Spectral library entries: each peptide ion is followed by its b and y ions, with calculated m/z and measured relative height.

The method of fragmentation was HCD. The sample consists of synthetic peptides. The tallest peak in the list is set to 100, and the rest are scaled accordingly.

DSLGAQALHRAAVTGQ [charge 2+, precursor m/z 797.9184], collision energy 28
x: 596.315, height: 100, annotation: b12++
x: 645.849, height: 97, annotation: b13++
x: 839.448, height: 72, annotation: y8
x: 1023.569, height: 52, annotation: y10
x: 696.889, height: 48, annotation: y14++
x: 640.347, height: 43, annotation: y13++
x: 696.373, height: 43, annotation: b14++
x: 702.389, height: 43, annotation: y7
x: 952.532, height: 40, annotation: y9
x: 724.884, height: 38, annotation: b15++
x: 305.146, height: 37, annotation: y3
x: 740.405, height: 36, annotation: y15++
x: 147.076, height: 32, annotation: y1
x: 560.797, height: 32, annotation: b11++
x: 1151.628, height: 32, annotation: y11
x: 373.172, height: 26, annotation: b4
x: 204.098, height: 22, annotation: y2
x: 643.305, height: 22, annotation: b7
x: 444.209, height: 19, annotation: b5
x: 1279.687, height: 19, annotation: y13
x: 404.214, height: 16, annotation: y4
x: 611.836, height: 15, annotation: y12++
x: 893.448, height: 15, annotation: b9
x: 1290.691, height: 15, annotation: b13
x: 1191.623, height: 14, annotation: b12
x: 576.318, height: 13, annotation: y11++
x: 525.278, height: 12, annotation: b10++
x: 1049.549, height: 11, annotation: b10
x: 203.066, height: 10, annotation: b2
x: 572.267, height: 10, annotation: b6
x: 756.389, height: 9, annotation: b8
x: 1222.665, height: 9, annotation: y12
x: 1120.586, height: 8, annotation: b11
x: 546.288, height: 6, annotation: y6
x: 316.150, height: 5, annotation: b3
x: 475.251, height: 5, annotation: y5
x: 1391.739, height: 2, annotation: b14
x: 1448.760, height: 2, annotation: b15
x: 512.288, height: 1, annotation: y10++

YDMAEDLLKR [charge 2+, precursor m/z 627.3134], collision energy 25
x: 488.268, height: 100, annotation: y8++
x: 844.489, height: 46, annotation: y7
x: 279.098, height: 41, annotation: b2
x: 773.452, height: 36, annotation: y6
x: 975.529, height: 32, annotation: y8
x: 545.782, height: 29, annotation: y9++
x: 644.409, height: 23, annotation: y5
x: 410.138, height: 15, annotation: b3
x: 529.382, height: 14, annotation: y4
x: 175.119, height: 13, annotation: y1
x: 1090.556, height: 12, annotation: y9
x: 303.214, height: 8, annotation: y2
x: 481.175, height: 8, annotation: b4
x: 416.298, height: 7, annotation: y3
x: 422.748, height: 7, annotation: y7++
x: 725.245, height: 7, annotation: b6
x: 610.218, height: 4, annotation: b5
x: 838.329, height: 3, annotation: b7
x: 951.413, height: 3, annotation: b8

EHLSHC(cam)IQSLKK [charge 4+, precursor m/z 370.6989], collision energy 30
x: 147.113, height: 100, annotation: y1
x: 275.208, height: 85, annotation: y2
x: 475.324, height: 68, annotation: y4
x: 267.109, height: 54, annotation: b2
x: 382.661, height: 49, annotation: b6++
x: 388.292, height: 32, annotation: y3
x: 439.203, height: 29, annotation: b7++
x: 603.382, height: 20, annotation: y5
x: 380.193, height: 17, annotation: b3
x: 550.798, height: 10, annotation: y9++
x: 716.466, height: 10, annotation: y6
x: 238.166, height: 8, annotation: y4++
x: 450.915, height: 8, annotation: y11+++
x: 507.282, height: 8, annotation: y8++
x: 358.737, height: 7, annotation: y6++
x: 367.534, height: 5, annotation: y9+++

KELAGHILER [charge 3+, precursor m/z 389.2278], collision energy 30
x: 417.246, height: 100, annotation: y3
x: 530.330, height: 78, annotation: y4
x: 398.227, height: 41, annotation: y7++
x: 795.447, height: 38, annotation: y7
x: 334.198, height: 32, annotation: y5++
x: 724.410, height: 30, annotation: y6
x: 175.119, height: 29, annotation: y1
x: 362.709, height: 29, annotation: y6++
x: 454.769, height: 22, annotation: y8++
x: 636.346, height: 19, annotation: b6
x: 519.291, height: 18, annotation: y9++
x: 304.162, height: 17, annotation: y2
x: 318.677, height: 12, annotation: b6++
x: 499.287, height: 11, annotation: b5
x: 667.389, height: 11, annotation: y5
x: 258.145, height: 3, annotation: b2
x: 442.266, height: 3, annotation: b4

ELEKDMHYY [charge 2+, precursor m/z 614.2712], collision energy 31
x: 345.145, height: 100, annotation: y2
x: 442.203, height: 72, annotation: b7++
x: 523.734, height: 46, annotation: b8++
x: 883.398, height: 41, annotation: b7
x: 243.134, height: 39, annotation: b2
x: 482.203, height: 26, annotation: y3
x: 985.408, height: 26, annotation: y7
x: 182.081, height: 25, annotation: y1
x: 856.366, height: 24, annotation: y6
x: 549.750, height: 19, annotation: y8++
x: 613.244, height: 19, annotation: y4
x: 428.687, height: 16, annotation: y6++
x: 493.208, height: 14, annotation: y7++
x: 615.298, height: 14, annotation: b5
x: 746.339, height: 9, annotation: b6
x: 372.177, height: 6, annotation: b3
x: 500.271, height: 2, annotation: b4
x: 1046.461, height: 2, annotation: b8
x: 1098.492, height: 2, annotation: y8

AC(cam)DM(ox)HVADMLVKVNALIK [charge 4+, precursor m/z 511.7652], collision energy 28
x: 604.995, height: 100, annotation: y16+++
x: 658.339, height: 76, annotation: y17+++
x: 657.894, height: 52, annotation: y12++
x: 657.429, height: 31, annotation: y6
x: 785.524, height: 27, annotation: y7
x: 564.862, height: 26, annotation: y10++
x: 566.653, height: 26, annotation: y15+++
x: 147.113, height: 25, annotation: y1
x: 232.075, height: 24, annotation: b2
x: 393.266, height: 15, annotation: y7++
x: 622.376, height: 15, annotation: y11++
x: 558.361, height: 13, annotation: y5
x: 631.196, height: 13, annotation: b5
x: 707.429, height: 13, annotation: y13++
x: 884.593, height: 13, annotation: y8
x: 442.800, height: 12, annotation: y8++
x: 260.197, height: 10, annotation: y2
x: 517.641, height: 10, annotation: y14+++
x: 775.958, height: 10, annotation: y14++
x: 458.668, height: 9, annotation: b8++
x: 1047.369, height: 9, annotation: b9
x: 316.102, height: 8, annotation: b5++
x: 365.636, height: 8, annotation: b6++
x: 347.102, height: 7, annotation: b3
x: 800.868, height: 6, annotation: b14++
x: 499.342, height: 5, annotation: y9++
x: 524.188, height: 3, annotation: b9++
x: 849.476, height: 3, annotation: y15++
x: 916.329, height: 3, annotation: b8
x: 444.318, height: 2, annotation: y4
x: 580.730, height: 2, annotation: b10++
x: 1160.453, height: 2, annotation: b10
x: 1259.522, height: 2, annotation: b11

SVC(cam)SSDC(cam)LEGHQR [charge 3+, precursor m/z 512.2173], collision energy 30
x: 674.772, height: 100, annotation: y11++
x: 594.757, height: 39, annotation: y10++
x: 497.258, height: 29, annotation: y4
x: 626.300, height: 24, annotation: y5
x: 551.241, height: 21, annotation: y9++
x: 187.108, height: 20, annotation: b2
x: 899.415, height: 14, annotation: y7
x: 1101.474, height: 14, annotation: y9
x: 739.385, height: 13, annotation: y6
x: 303.178, height: 9, annotation: y2
x: 507.725, height: 8, annotation: y8++
x: 175.119, height: 7, annotation: y1
x: 1014.442, height: 7, annotation: y8
x: 440.236, height: 5, annotation: y3
x: 347.138, height: 4, annotation: b3
x: 1188.506, height: 3, annotation: y10
x: 249.133, height: 2, annotation: y4++
x: 370.196, height: 1, annotation: y6++

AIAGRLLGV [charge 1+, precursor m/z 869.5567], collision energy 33
x: 469.288, height: 100, annotation: b5
x: 185.128, height: 24, annotation: b2
x: 582.372, height: 24, annotation: b6
x: 695.456, height: 24, annotation: b7
x: 752.478, height: 24, annotation: b8
x: 256.166, height: 17, annotation: b3
x: 614.398, height: 14, annotation: y6
x: 685.436, height: 14, annotation: y7
x: 313.187, height: 10, annotation: b4
x: 288.192, height: 7, annotation: y3
x: 401.276, height: 7, annotation: y4
x: 557.377, height: 7, annotation: y5

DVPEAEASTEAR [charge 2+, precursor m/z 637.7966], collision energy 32
x: 530.749, height: 100, annotation: y10++
x: 834.395, height: 62, annotation: y8
x: 634.315, height: 27, annotation: y6
x: 963.438, height: 24, annotation: y9
x: 1060.491, height: 24, annotation: y10
x: 763.358, height: 23, annotation: y7
x: 563.278, height: 17, annotation: y5
x: 246.156, height: 11, annotation: y2
x: 215.103, height: 4, annotation: b2
x: 476.246, height: 4, annotation: y4
x: 175.119, height: 3, annotation: y1
x: 375.199, height: 2, annotation: y3

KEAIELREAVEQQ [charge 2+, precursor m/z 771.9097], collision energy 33
x: 147.076, height: 100, annotation: y1
x: 1268.684, height: 69, annotation: b11
x: 1285.675, height: 63, annotation: y11
x: 1101.553, height: 51, annotation: y9
x: 1139.642, height: 50, annotation: b10
x: 698.875, height: 47, annotation: b12++
x: 634.846, height: 40, annotation: b11++
x: 972.511, height: 37, annotation: y8
x: 275.135, height: 26, annotation: y2
x: 570.325, height: 26, annotation: b10++
x: 1214.638, height: 26, annotation: y10
x: 1414.717, height: 26, annotation: y12
x: 258.145, height: 24, annotation: b2
x: 329.182, height: 24, annotation: b3
x: 1040.573, height: 24, annotation: b9
x: 859.427, height: 21, annotation: y7
x: 520.790, height: 20, annotation: b9++
x: 442.266, height: 16, annotation: b4
x: 1396.743, height: 16, annotation: b12
x: 571.309, height: 11, annotation: b5
x: 840.494, height: 10, annotation: b7
x: 969.536, height: 10, annotation: b8
x: 404.178, height: 6, annotation: y3
x: 684.393, height: 6, annotation: b6
x: 503.246, height: 4, annotation: y4
x: 485.272, height: 3, annotation: b8++
x: 574.283, height: 1, annotation: y5

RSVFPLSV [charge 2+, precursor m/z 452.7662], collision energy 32
x: 490.277, height: 100, annotation: b4
x: 700.414, height: 44, annotation: b6
x: 205.118, height: 43, annotation: y2
x: 118.086, height: 22, annotation: y1
x: 787.446, height: 12, annotation: b7
x: 343.209, height: 11, annotation: b3
x: 294.169, height: 6, annotation: b5++
x: 587.330, height: 4, annotation: b5
x: 245.642, height: 2, annotation: b4++
x: 415.255, height: 2, annotation: y4

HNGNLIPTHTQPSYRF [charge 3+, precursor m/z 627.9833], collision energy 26
x: 617.304, height: 100, annotation: y10++
x: 669.336, height: 62, annotation: y5
x: 649.342, height: 50, annotation: b6
x: 252.109, height: 38, annotation: b2
x: 607.307, height: 38, annotation: b11++
x: 815.920, height: 38, annotation: y14++
x: 872.942, height: 38, annotation: y15++
x: 898.442, height: 38, annotation: y7
x: 166.086, height: 25, annotation: y1
x: 518.254, height: 25, annotation: y8++
x: 536.258, height: 25, annotation: b5
x: 543.278, height: 25, annotation: b10++
x: 797.394, height: 25, annotation: y6
x: 1233.601, height: 25, annotation: y10
x: 492.754, height: 12, annotation: b9++